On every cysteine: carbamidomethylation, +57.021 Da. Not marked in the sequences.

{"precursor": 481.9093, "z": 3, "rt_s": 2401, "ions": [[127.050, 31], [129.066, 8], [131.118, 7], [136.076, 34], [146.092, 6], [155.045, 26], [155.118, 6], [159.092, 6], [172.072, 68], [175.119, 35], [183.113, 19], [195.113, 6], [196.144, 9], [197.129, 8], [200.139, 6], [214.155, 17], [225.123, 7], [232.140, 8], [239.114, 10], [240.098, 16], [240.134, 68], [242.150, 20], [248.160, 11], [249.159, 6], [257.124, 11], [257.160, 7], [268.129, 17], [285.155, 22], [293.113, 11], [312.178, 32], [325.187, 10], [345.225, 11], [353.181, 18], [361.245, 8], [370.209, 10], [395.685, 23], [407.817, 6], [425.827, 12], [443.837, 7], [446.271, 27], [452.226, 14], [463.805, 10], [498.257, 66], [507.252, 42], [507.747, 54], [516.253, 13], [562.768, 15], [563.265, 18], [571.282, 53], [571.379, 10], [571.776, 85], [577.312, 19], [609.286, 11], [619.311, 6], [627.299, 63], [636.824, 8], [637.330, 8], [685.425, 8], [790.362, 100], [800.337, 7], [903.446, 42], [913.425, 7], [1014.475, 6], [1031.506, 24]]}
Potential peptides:
#1 GNIQQIYEWHR (high)
Mods: none | Molecular formula: C65H94N20O18 | Calculated mass: 1442.7055 Da | Cleavages seen: 9 of 10 | Protein match: Rho guanine nucleotide exchange factor 25 (ARHGEF25, Q86VW2) | Residues: 208-218 | Measured neutral mass: 1442.706 Da | Order taken from the database: G1-N2
Ion assignments: 136.076 -> imm Y | 155.045 -> b2-NH3 | 159.092 -> imm W | 172.072 -> b2 | 175.119 -> y1 | 214.155 -> internal IQ-CO | 242.150 -> internal IQ | 257.124 -> internal QQ | 257.160 -> a3 | 268.129 -> b3-NH3 | 285.155 -> b3 | 293.113 -> internal YE | 312.178 -> y2 | 370.209 -> internal IQQ | 395.685 -> y5(2+) | 452.226 -> y6(2+) | 498.257 -> y3 | 507.252 -> y7-H2O(2+) | 507.747 -> y7-NH3(2+) | 516.253 -> y7(2+) | 571.282 -> y8-H2O(2+) | 571.776 -> y8-NH3(2+) | 609.286 -> y4-H2O | 627.299 -> y4 | 636.824 -> y9(2+) | 637.330 -> b6-NH3 | 790.362 -> y5 | 903.446 -> y6 | 1014.475 -> y7-NH3 | 1031.506 -> y7

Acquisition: Species of origin: Homo sapiens. Note that fragmentation was by HCD.